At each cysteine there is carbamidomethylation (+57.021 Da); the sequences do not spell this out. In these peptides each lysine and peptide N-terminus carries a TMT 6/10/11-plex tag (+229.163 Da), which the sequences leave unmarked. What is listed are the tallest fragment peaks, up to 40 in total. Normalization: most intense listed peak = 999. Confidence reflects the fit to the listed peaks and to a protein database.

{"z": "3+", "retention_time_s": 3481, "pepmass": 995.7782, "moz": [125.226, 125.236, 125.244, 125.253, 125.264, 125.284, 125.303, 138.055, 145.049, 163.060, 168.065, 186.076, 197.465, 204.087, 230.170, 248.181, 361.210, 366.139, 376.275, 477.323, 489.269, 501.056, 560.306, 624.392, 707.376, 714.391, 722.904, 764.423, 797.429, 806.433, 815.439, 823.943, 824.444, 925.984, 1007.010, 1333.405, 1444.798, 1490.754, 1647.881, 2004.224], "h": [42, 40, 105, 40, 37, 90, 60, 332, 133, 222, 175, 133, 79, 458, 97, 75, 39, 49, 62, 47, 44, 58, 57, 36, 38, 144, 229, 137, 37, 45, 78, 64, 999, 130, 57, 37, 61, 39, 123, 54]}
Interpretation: MQAFN[Glycan:HexNAc2Hex7]FTK, 90%
Formula: C119[13C]8H203N15[15N]2O61S | Theoretical neutral mass: 2984.3235 Da | Backbone bonds with an ion: 7 of 7 | From protein: Lysosome-associated membrane glycoprotein 2-like luminal domain-containing protein (cd68, A0A8C5CIY5) | Position in protein: 326-333 | Species: Gadus morhua | Neutral mass: 2984.313 Da
Peak annotations:
Y1++: 824.444
oxonium HexNAc: 204.087
oxonium HexNAc fragment: 138.055
Y0++: 722.904
oxonium HexNAc-2H2O: 168.065
oxonium HexNAc-H2O: 186.076
Y2++: 925.984
Y1+: 1647.881
whole tag: 230.170
y1+: 376.275
Y0+: 1444.798
b3+: 560.306
Y3++: 1007.010
oxonium HexHexNAc: 366.139
y2+: 477.323
b2+: 489.269
b1+: 361.210
b4+: 707.376
y3+: 624.392

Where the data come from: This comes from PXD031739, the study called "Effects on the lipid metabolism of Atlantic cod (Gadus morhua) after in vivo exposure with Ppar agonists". Taxonomy: Gadus morhua. Sample conditions: material: liver. Digestion of the proteins employed trypsin. Measured on Q Exactive (HCD).